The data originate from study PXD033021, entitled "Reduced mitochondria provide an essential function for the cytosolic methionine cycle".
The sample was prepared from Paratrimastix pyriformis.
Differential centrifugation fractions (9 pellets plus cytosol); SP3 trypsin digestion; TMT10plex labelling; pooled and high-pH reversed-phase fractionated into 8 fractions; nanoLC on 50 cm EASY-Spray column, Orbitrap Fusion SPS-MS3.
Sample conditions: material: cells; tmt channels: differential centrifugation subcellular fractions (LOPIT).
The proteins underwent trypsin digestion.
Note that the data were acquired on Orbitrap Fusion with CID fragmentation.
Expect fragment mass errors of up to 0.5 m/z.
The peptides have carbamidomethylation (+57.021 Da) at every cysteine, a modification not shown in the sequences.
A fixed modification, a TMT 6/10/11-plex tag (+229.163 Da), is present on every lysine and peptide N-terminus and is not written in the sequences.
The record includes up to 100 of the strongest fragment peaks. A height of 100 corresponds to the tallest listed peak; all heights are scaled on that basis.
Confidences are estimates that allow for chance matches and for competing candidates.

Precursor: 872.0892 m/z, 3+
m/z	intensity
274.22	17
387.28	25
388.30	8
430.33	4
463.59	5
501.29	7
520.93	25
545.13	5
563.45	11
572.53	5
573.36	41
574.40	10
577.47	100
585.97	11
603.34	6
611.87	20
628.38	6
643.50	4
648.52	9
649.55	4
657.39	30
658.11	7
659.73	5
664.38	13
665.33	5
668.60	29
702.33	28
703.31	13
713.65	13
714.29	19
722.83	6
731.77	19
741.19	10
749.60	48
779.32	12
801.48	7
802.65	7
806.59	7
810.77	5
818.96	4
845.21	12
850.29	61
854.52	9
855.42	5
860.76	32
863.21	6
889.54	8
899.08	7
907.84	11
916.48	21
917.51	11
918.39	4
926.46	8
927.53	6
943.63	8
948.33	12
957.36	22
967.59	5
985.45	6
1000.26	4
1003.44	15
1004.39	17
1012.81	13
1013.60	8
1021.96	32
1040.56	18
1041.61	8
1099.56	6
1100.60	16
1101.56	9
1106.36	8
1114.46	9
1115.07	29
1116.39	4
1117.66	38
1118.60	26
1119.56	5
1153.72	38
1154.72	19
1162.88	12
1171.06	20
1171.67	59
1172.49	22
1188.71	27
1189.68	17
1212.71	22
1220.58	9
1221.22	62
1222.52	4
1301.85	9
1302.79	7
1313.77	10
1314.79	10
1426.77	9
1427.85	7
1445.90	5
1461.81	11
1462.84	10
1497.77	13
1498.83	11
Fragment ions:
ion	m/z
y2	274.22
y3	387.28
y4	573.36
y5	702.33
y6	801.48
y7	916.48
y8	1003.44
y9	1117.66
y10	1188.71
y11	1301.85
y12	1461.81
y12++	731.77
y14++	845.21
b2	430.33
b3	501.29
b4	664.38
b5	779.32
b6	926.46
b7	1040.56
b8	1153.72
b8++	577.47
b9	1313.77
b9++	657.39
b10	1426.77
b10++	714.29
b11	1497.77
b11++	749.60
b12++	806.59
b13++	850.29
b14++	907.84
b15++	957.36
b17++	1114.46
b18++	1171.06
b19++	1220.58
y8-H2O	985.45
y9-H2O	1099.56
y9-NH3	1100.60
y10-H2O++	585.97
y3 iso1	388.30
y4 iso1	574.40
b4 iso1	665.33
y5 iso1	703.31
y7 iso1	917.51
b6 iso1	927.53
b7 iso1	1041.61
y9-NH3 iso1	1101.56
y9 iso1	1118.60
b8 iso1	1154.72
y10 iso1	1189.68
y11 iso1	1302.79
b9 iso1	1314.79
b10 iso1	1427.85
y12 iso1	1462.84
b11 iso1	1498.83
ID: AEAYDM(ox)NLCLANSDVEWIVR
How sure: 99%
Other possibilities: none close
PTMs: oxidation on M6
Molecular formula: C110[13C]4H177N28[15N]O37S2
Mass error: +2.0 ppm
Explained intensity: 62%
Bonds covered: 18 of 19
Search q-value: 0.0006
Source protein: Hect e3 ubiquitin (PAPYR_5914, A0ABQ8UIW6)
Protein positions: 422-441
Organism: Paratrimastix pyriformis
Neutral mass: 2613.246 Da
Termini: one end was not made by the enzyme